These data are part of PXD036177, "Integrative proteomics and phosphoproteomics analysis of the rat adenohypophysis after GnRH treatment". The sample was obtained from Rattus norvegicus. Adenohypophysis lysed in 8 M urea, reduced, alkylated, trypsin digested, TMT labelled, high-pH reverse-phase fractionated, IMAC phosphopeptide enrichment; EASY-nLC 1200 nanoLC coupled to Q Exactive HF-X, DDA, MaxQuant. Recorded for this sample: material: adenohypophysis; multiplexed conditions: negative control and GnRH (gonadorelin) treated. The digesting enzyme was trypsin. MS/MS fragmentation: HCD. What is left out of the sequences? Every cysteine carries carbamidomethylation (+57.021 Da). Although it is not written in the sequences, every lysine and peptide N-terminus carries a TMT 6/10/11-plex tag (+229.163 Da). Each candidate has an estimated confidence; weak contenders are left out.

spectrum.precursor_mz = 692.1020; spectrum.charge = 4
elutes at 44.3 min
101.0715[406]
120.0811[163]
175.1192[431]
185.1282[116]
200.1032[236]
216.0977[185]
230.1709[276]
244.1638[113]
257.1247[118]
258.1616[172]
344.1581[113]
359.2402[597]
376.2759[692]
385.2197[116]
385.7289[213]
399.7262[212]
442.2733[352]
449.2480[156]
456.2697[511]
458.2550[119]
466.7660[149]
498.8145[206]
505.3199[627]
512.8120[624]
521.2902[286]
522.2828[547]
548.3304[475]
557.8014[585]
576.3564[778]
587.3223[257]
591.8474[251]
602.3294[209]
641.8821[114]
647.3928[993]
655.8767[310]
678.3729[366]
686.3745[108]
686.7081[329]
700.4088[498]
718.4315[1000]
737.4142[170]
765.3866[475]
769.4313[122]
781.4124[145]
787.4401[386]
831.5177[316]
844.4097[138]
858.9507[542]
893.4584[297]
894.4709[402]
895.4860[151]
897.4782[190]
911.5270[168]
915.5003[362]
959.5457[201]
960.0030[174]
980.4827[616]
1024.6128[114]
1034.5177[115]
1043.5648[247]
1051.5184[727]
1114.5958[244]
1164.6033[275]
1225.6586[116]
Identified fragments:
mz,ion
376.2759,y1 +K
897.4782,y5
1034.5177,y6 +H
521.2902,b2 +QY
893.4584,y13-H2O++
844.4097,b5-NH3
1043.5648,b7-H2O
101.0715,immonium Q
120.0811,immonium F
230.1709,tag ion
Candidates:
#1 QYPWGTVQVENEAHCDFVK [toss-up]
Likely co-fragmented peptide: IEDLSQQAQLAAAEK/3 at m/z 691.73, with y2 505.3199, y3 576.3564, b3 587.3223, y4 647.3928, b4 700.4088, y5 718.4315, b5 787.4401, y6 831.5177, b6 915.5003, b8 1114.5958